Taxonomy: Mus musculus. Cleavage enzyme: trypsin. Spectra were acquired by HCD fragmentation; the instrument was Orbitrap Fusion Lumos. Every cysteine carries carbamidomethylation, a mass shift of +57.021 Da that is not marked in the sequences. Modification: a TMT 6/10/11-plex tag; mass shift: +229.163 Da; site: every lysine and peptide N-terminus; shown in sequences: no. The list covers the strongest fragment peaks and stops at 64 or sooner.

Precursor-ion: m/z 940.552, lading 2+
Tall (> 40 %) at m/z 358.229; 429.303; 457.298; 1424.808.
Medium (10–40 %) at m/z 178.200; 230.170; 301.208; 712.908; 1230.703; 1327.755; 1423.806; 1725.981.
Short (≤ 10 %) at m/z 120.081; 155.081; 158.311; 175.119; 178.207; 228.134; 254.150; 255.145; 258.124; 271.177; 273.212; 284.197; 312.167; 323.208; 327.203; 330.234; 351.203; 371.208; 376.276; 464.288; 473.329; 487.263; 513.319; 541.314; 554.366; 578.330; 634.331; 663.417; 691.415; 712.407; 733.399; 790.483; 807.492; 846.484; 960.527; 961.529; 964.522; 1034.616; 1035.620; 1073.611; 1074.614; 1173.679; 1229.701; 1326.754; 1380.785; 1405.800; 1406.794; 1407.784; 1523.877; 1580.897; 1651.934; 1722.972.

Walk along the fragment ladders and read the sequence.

Neutral precursor mass: 1879.089 Da, from m/z 940.552 at charge 2+.

Stepping through the y ions from the C-terminus, beginning from water plus a proton (19.018):
y1 175.119: +156.101 = R
y 487.263: +312.144 = a gap of unknown composition
y 634.331: +147.068 = F
y 733.399: +99.068 = V
y 846.484: +113.085 = L/I
y 960.527: +114.043 = N
y 1073.611: +113.084 = L/I
y 1229.701: +156.090 = a mass that would fit R, or G + V
y 1326.754: +97.053 = P
y 1423.806: +97.052 = P
Going from the last y ion to the whole peptide (MH+): 456.29 = a mass that would fit A + R, or L/I + N, or Q + V, after taking off the terminal +229.16

The b ions, taken from the N-terminus, build up from a proton (1.007):
b1 301.208: +300.201 = A with the terminal +229.16
b2 358.229: +57.021 = G
b3 457.298: +99.069 = V
b 807.492: +350.194 = a gap of unknown composition
b 1034.616: +227.124 = a mass that would fit A + R, or L/I + N, or Q + V

So far the sequence reads AGVPP[156.090 Da]LNLVF[312.144 Da]R, with masses in place of the unread parts. Each L may be isoleucine.

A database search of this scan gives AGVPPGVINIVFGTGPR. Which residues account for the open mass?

156.090: GV, 156.090 by calculation
312.144: GTGP, 312.143 by calculation
The peptide's calculated mass is 1879.088 Da.

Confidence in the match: confident, 99%
Labelled peaks: 120.081 [F immonium], 155.081 [int PG], 175.119 [y1], 228.134 [int IN], 230.170 [intact tag], 254.150 [int GVP], 255.145 [y2-NH3], 273.212 [a1], 301.208 [b1], 312.167 [y3-NH3], 327.203 [int VIN], 330.234 [a2], 351.203 [int GVPP], 358.229 [b2], 429.303 [a3], 457.298 [b3], 464.288 [int PPGVI], 487.263 [y5], 578.330 [y11-NH3++], 634.331 [y6], 712.407 [y14++], 733.399 [y7], 807.492 [b7], 846.484 [y8], 960.527 [y9], 961.529 [y9 isotope], 1034.616 [b9], 1035.620 [b9 isotope], 1073.611 [y10], 1074.614 [y10 isotope], 1229.701 [y12], 1326.754 [y13], 1405.800 [y14-H2O], 1423.806 [y14]